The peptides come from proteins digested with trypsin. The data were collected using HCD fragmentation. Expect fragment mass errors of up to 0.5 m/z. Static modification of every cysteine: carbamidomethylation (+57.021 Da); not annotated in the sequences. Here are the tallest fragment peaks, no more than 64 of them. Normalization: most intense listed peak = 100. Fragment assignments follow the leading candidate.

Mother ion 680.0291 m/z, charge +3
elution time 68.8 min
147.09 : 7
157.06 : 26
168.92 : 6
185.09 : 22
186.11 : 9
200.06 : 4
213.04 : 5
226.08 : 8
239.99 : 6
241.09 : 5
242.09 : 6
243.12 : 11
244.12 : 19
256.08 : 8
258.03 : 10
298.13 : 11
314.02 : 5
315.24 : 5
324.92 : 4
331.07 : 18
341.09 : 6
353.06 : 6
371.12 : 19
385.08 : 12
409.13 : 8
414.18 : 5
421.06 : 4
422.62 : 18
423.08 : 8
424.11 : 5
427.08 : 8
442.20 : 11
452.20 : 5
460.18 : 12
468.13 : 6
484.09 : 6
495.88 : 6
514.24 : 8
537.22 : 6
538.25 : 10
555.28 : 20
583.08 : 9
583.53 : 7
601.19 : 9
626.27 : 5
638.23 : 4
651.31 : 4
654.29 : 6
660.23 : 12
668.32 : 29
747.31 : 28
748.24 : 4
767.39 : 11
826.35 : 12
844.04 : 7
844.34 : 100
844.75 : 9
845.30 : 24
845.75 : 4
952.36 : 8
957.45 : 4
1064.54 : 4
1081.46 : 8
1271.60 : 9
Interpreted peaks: y1 = 147.09, a2 = 157.06, b2 = 185.09, y2-H2O = 226.08, y2 = 244.12, b3 = 298.13, y3-NH3 = 314.02, y3 = 331.07, b4-H2O = 409.13, y8++ = 422.62, b4 = 427.08, y4-H2O = 442.20, y4 = 460.18, b5-H2O = 537.22, b5-NH3 = 538.25, b5 = 555.28, b6-NH3 = 651.31, y6 = 660.23, b6 = 668.32, y7 = 747.31, y7 M+1 = 748.24, b7 = 767.39, y8-H2O = 826.35, y8 = 844.34, b9 = 952.36, y9 = 957.45, b10-NH3 = 1064.54, b10 = 1081.46, y12 = 1271.60
Proposed peptides: {"AILEQLVGQELPSAEESPK": 0.99}
Mods: none
Chemical formula: C89H148N22O32
Calculated mass: 2037.0630 Da
Bonds covered: 15 of 18
Observed mass: 2037.065 Da